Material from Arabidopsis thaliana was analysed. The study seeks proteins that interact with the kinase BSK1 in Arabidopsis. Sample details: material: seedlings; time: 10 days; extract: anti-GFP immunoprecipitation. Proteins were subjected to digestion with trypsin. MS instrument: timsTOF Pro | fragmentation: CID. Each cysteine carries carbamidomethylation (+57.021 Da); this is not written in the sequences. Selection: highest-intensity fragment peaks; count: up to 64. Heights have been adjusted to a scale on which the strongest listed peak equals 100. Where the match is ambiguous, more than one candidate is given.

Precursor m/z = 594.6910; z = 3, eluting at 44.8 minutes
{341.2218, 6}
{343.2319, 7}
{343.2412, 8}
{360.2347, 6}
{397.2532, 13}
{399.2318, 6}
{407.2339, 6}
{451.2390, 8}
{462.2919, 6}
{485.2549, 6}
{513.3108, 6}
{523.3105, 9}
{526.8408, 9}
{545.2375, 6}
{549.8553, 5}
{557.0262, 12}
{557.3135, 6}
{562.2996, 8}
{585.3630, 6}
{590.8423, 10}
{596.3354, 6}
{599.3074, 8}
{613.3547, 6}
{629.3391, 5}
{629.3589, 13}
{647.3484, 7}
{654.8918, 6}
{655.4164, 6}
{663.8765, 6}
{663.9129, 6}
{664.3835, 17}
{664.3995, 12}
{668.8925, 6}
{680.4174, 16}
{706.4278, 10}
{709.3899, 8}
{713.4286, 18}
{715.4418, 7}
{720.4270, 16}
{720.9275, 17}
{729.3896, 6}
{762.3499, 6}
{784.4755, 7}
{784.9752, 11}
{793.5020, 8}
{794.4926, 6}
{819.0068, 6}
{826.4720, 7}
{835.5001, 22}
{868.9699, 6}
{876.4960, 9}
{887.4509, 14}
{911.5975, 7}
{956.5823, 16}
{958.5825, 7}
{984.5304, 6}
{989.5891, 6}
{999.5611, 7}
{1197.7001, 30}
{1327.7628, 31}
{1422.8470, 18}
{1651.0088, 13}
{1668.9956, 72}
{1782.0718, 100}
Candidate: ITKLEQIYLHSLPVK, uncertain; else ITKIEQIYLHSLPVK, uncertain
The sequence fits with Ile and with Leu.
Observed mass: 1781.051 Da
Matched peaks, taking the likeliest candidate:
  680.4174 y6
  793.5020 y7
  397.2532 y7++
  956.5823 y8
  1197.7001 y10
  784.4755 y13++
  1668.9956 y14
  343.2319 b3
  585.3630 b5
  713.4286 b6
  989.5891 b8
  663.8765 b11++
  720.4270 b12++
  590.8423 y10-NH3++
  1651.0088 y14-H2O
  826.4720 y14-NH3++
  1782.0718 p
  720.9275 b12++ 13C
  784.9752 y13++ 13C